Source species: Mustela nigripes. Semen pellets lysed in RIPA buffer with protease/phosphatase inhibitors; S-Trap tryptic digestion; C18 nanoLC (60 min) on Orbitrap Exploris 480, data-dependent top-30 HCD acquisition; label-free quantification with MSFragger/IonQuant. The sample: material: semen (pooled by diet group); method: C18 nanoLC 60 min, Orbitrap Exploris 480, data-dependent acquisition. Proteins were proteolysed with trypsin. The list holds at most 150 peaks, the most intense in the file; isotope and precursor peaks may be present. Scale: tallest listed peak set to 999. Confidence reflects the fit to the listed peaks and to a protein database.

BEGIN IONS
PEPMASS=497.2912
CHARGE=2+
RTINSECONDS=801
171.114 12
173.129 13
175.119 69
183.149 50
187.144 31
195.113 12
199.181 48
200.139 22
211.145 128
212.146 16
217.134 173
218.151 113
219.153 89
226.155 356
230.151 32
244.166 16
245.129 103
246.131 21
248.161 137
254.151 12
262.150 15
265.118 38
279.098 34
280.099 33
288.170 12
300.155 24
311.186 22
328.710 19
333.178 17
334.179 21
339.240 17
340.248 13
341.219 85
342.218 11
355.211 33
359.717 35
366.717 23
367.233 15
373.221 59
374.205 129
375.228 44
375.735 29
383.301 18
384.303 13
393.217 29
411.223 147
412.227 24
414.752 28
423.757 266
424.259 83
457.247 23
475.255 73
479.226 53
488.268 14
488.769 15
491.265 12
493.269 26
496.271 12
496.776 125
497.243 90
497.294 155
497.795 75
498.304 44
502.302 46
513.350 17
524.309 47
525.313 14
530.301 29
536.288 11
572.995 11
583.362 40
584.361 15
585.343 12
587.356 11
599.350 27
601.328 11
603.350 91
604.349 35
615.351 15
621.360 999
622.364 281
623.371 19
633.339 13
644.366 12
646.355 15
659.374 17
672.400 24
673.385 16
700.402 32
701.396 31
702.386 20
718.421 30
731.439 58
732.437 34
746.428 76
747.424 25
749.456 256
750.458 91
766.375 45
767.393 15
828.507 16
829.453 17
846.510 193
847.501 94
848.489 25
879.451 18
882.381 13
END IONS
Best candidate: FPKPLYTK, 99%
Modifications: none | Elemental formula: C50H76N10O11 | Monoisotopic mass: 992.5695 Da | Intensity explained: 72% | Measured neutral mass: 992.568 Da | Order taken from the database: T7-K8
Peak identities: 248.161 y2, 411.223 y3, 524.309 y4, 621.360 y5, 311.186 y5(2+), 749.456 y6, 375.228 y6(2+), 846.510 y7, 423.757 y7(2+), 245.129 b2, 373.221 b3, 583.362 b5, 746.428 b6, 230.151 y2-H2O, 393.217 y3-H2O, 603.350 y5-H2O, 731.439 y6-H2O, 366.717 y6-NH3(2+), 828.507 y7-H2O, 414.752 y7-H2O(2+), 355.211 b3-H2O, 829.453 b7-H2O, 217.134 a2, 497.294 precursor(2+), 183.149 internal-PL-CO, 211.145 internal-PL, 226.155 internal-PK, 265.118 internal-YT, 339.240 internal-KPL, 374.205 internal-PLY, 475.255 internal-PLYT, 502.302 internal-KPLY, 700.402 internal-PKPLYT, 212.146 internal-PL isotope, 246.131 b2 isotope, 412.227 y3 isotope, 424.259 y7(2+) isotope, 497.795 precursor(2+) isotope, 525.313 y4 isotope, 584.361 b5 isotope, 604.349 y5-H2O isotope, 622.364 y5 isotope, 623.371 y5 2nd isotope, 732.437 y6-H2O isotope, 747.424 b6 isotope, 750.458 y6 isotope